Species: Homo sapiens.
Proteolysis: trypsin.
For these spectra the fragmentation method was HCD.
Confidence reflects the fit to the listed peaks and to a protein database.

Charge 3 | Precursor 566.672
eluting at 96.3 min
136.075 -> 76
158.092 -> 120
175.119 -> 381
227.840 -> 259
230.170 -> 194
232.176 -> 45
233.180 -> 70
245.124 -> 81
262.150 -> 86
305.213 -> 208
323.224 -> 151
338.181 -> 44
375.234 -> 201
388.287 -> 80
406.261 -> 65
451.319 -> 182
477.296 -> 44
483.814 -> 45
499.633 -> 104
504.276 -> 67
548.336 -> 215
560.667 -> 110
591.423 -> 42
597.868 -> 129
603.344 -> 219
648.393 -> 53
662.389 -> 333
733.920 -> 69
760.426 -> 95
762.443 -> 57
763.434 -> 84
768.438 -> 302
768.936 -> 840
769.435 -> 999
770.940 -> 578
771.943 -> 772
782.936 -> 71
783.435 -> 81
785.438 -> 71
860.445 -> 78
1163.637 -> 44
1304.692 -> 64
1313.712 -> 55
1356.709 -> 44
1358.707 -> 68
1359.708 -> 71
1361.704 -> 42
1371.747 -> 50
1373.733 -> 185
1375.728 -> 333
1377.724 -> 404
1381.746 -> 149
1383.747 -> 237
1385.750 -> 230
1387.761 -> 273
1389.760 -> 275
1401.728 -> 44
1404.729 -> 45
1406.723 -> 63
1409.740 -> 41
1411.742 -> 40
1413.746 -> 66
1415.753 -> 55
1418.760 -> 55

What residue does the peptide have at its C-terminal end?
Arginine, i.e. R.

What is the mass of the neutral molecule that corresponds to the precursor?
From (m/z − 1.00728) × 3 we get 1696.994 Da.

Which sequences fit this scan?
  (+304.21)-TK(+304.21)QEVEISR (99%)

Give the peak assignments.
y1	175.119
y2	262.150
y3	375.234
y4	504.276
y5	603.344
y7	860.445
b1	406.261
b3++	483.814
b4++	548.336
b5++	597.868
b6++	662.389
b8++	762.443
y1-NH3	158.092
y2-NH3	245.124
precursor-H2O+++	560.667
intact tag	305.213

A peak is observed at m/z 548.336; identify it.
Assignment for m/z 548.336: b4++, i.e. the first 4 residues (TKQE), charge 2+.

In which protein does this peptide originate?
Ubiquitin carboxyl-terminal hydrolase 10 (USP10, Q14694), residues 663 to 671.

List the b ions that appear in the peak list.
b1, b3, b4, b5, b6 and b8.

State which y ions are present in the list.
y1, y2, y3, y4, y5 and y7.